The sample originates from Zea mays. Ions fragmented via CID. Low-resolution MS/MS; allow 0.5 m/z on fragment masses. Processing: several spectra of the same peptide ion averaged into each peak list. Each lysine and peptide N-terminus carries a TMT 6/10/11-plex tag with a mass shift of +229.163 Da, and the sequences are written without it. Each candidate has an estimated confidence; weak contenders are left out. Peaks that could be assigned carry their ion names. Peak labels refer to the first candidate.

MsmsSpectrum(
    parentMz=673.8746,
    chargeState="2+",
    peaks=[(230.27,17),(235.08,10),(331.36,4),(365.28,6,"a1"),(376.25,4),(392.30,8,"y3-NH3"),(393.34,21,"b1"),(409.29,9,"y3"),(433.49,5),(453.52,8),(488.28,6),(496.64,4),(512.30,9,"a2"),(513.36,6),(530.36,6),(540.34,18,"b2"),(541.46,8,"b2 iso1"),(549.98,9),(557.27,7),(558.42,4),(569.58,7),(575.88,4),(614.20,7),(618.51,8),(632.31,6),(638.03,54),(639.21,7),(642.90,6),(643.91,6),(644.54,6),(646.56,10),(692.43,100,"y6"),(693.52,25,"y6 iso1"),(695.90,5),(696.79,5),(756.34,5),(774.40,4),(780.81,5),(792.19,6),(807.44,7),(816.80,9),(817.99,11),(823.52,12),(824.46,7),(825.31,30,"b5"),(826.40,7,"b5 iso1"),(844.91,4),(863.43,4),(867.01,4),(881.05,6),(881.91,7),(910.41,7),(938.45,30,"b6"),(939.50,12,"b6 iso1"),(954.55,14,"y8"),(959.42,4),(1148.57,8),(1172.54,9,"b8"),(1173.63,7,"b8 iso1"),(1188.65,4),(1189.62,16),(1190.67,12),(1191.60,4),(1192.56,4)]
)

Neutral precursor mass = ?
The neutral mass is 1345.735 Da, from (m/z − 1.00728) × 2.

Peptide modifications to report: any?
No reportable modification.

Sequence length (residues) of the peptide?
Residue count: 9.

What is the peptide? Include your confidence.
{"YFDLGLPHR": "99%"}

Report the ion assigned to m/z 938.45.
m/z 938.45 = b6; the first 6 residues (YFDLGL), charge 1+.

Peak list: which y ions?
y3, y6 and y8.

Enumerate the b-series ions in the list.
b1, b2, b5, b6 and b8.